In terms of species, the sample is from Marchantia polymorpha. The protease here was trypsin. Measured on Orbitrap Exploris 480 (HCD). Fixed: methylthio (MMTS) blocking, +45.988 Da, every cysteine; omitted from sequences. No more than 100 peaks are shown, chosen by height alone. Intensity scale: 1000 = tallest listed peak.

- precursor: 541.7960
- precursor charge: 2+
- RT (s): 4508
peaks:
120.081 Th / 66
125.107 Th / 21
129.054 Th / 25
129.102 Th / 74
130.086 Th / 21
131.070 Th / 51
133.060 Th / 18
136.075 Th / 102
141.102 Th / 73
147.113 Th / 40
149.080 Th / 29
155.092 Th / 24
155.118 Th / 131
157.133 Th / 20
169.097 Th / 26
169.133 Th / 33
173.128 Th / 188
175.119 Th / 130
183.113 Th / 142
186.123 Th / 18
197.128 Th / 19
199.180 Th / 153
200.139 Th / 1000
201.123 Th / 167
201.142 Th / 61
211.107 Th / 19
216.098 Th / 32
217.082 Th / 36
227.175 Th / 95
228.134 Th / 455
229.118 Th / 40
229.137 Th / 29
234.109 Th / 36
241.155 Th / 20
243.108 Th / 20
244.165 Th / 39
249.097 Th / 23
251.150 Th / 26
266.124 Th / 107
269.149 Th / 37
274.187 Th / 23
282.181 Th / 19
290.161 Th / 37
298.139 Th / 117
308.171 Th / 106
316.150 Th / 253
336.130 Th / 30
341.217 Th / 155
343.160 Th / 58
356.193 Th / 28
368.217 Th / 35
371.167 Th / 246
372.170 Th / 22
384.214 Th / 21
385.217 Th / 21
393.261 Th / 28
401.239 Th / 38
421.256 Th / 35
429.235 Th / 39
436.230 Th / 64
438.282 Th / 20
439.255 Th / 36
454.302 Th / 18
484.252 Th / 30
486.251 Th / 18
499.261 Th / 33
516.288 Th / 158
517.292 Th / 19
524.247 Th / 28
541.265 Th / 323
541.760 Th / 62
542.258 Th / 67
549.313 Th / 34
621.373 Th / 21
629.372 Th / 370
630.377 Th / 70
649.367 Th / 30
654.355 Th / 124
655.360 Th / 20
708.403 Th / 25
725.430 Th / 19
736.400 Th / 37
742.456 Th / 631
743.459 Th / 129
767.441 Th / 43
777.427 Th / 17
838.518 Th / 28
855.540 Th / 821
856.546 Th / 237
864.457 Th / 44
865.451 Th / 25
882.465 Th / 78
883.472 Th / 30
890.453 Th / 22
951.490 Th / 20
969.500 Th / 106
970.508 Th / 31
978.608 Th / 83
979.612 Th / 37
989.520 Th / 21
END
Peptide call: LSDLLGLHQS - 0.99
Modifications: none
Chemical formula: C47H79N13O16
Mass error: +0.6 ppm
Share of listed intensity explained: 23%
Bonds covered: 7 of 9
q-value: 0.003
Specificity: one end was not made by the enzyme
What each peak is:
234.11: y2
371.17: y3
484.25: y4
654.36: y6
767.44: y7
882.47: y8
969.50: y9
201.12: b2
316.15: b3
429.24: b4
216.10: y2-18
217.08: y2-17
524.25: y5-17
864.46: y8-18
951.49: y9-18
183.11: b2-18
298.14: b3-18
173.13: a2
401.24: a4
308.17: internal GLH
421.26: internal LGLH
436.23: internal GLHQ
372.17: y3 iso1
655.36: y6 iso1
883.47: y8 iso1
970.51: y9 iso1